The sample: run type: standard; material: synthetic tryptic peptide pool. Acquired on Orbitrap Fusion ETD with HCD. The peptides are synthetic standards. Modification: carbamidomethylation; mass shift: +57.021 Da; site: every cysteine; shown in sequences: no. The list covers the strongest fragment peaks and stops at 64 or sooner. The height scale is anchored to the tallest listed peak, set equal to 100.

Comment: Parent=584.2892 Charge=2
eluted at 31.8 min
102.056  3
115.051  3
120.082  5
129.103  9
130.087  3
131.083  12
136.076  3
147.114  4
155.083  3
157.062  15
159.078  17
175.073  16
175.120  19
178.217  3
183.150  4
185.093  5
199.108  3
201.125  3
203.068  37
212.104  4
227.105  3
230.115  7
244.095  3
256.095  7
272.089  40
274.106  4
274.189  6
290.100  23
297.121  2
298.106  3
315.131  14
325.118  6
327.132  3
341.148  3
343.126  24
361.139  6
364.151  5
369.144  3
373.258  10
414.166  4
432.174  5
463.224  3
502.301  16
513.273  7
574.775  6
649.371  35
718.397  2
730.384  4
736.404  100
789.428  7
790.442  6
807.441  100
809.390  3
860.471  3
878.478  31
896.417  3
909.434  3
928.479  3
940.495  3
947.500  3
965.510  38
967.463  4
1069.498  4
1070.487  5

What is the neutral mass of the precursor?
1166.564 Da, calculated as (m/z − 1.00728) × 2.

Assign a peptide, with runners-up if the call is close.
1. SDSAASFEVVR [99%]

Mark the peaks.
y_1+ +R = 175.120, y_2+ +V = 274.189, y_3+ +V = 373.258, y_4+ +E = 502.301, y_5+ +F = 649.371, y_6+ +S = 736.404, y_7+ +A = 807.441, y_8+ +A = 878.478, y_9+ +S = 965.510, b_2+ +SD = 203.068, b_3+ +S = 290.100, b_4+ +A = 361.139, b_5+ +A = 432.174, y_6-H2O+ = 718.397, y_7-H2O+ = 789.428, y_8-H2O+ = 860.471, y_9-H2O+ = 947.500, b_3-H2O+ = 272.089, b_4-H2O+ = 343.126, b_5-H2O+ = 414.166, a_2+ = 175.073, internal SA-CO = 131.083, internal SA = 159.078, internal SAA-H2O = 212.104, internal SAA = 230.115, internal DSA-H2O = 256.095, internal DSA = 274.106, internal SFE = 364.151, internal SFEV = 463.224, Imm-E = 102.056, Imm-F = 120.082, y_7-H2O+ isotope = 790.442